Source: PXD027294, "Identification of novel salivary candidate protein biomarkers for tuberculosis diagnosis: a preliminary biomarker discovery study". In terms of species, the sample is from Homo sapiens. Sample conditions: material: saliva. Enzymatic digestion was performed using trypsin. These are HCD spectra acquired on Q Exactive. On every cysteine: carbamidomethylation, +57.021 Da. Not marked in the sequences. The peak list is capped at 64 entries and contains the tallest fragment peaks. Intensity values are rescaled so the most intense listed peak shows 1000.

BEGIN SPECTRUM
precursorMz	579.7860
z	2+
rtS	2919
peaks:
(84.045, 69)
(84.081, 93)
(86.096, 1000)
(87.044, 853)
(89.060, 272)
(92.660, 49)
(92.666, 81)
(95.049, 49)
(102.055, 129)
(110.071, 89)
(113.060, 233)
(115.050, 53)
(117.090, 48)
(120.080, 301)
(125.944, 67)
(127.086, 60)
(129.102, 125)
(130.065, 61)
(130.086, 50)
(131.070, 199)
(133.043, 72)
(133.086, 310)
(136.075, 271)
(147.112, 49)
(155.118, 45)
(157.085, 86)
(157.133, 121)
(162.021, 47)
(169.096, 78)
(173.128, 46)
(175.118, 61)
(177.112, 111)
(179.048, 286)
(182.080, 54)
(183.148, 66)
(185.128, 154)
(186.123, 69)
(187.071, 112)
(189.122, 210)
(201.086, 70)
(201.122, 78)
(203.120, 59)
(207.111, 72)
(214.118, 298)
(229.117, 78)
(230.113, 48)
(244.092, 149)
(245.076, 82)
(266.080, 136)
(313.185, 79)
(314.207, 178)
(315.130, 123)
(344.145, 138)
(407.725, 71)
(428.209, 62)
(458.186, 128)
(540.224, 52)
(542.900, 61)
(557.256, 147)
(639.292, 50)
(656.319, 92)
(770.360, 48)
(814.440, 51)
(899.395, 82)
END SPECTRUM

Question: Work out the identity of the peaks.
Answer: 189.122: y2 +LG, 214.118: b2 +VN, 313.185: b3 +V, 428.209: b4 +D, 557.256: b5 +E, 656.319: b6 +V, 770.360: b8 +GG, 899.395: b9 +E, 540.224: b5-NH3, 639.292: b6-NH3, 186.123: a2, 244.092: int(GGE), 315.130: int(GGEA), 344.145: int(VDE), 458.186: int(NVDE), 84.045: immonium E-H2O, 86.096: immonium L/I, 102.055: immonium E

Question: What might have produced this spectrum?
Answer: VNVDEVGGEALG
Chance of being right: 99%

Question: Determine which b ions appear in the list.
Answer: b2, b3, b4, b5, b6, b8 and b9.

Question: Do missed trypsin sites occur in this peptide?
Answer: No, none.

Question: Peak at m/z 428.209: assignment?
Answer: At m/z 428.209: b4, corresponding to the first 4 residues (VNVD), charge 1+.